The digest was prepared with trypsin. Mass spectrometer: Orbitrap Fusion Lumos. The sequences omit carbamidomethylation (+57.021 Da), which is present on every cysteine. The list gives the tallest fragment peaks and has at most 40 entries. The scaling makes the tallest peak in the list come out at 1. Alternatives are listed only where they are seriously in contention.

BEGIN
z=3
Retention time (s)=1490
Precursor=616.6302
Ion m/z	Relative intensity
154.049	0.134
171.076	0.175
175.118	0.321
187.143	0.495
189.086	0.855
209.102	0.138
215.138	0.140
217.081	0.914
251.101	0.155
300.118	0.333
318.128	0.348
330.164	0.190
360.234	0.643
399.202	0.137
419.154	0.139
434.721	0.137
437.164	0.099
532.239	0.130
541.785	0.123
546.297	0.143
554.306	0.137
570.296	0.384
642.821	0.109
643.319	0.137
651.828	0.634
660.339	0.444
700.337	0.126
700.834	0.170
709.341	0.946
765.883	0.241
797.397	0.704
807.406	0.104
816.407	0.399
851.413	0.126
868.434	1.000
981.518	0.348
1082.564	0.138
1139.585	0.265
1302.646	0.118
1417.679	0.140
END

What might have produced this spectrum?
SETIDYGTIAHNADGKR
Chance of being right: 99%

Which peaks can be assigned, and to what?
175.12 = y1+; 187.14 = internal TI-CO; 189.09 = a2+; 209.10 = internal AH; 215.14 = internal TI; 217.08 = b2+; 300.12 = b3-H2O+; 318.13 = b3+; 330.16 = internal TID; 360.23 = y3+; 399.20 = y7++; 434.72 = y8++; 437.16 = internal DYGT; 541.79 = y10++; 546.30 = y5+; 570.30 = y11++; 642.82 = y12-H2O++; 643.32 = y6-NH3+; 651.83 = y12++; 660.34 = y6+; 700.34 = y13-H2O++; 700.83 = y13-NH3++; 709.34 = y13++; 765.88 = y14++; 797.40 = y7+; 807.41 = y15-H2O++; 816.41 = y15++; 851.41 = y8-NH3+; 868.43 = y8+; 981.52 = y9+; 1082.56 = y10+; 1139.59 = y11+; 1302.65 = y12+; 1417.68 = y13+

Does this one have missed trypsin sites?
Count: 1. Location: after K16.

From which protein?
DUF1573 domain-containing protein (Fjoh_1722, A5FJ62), residues 45 to 61.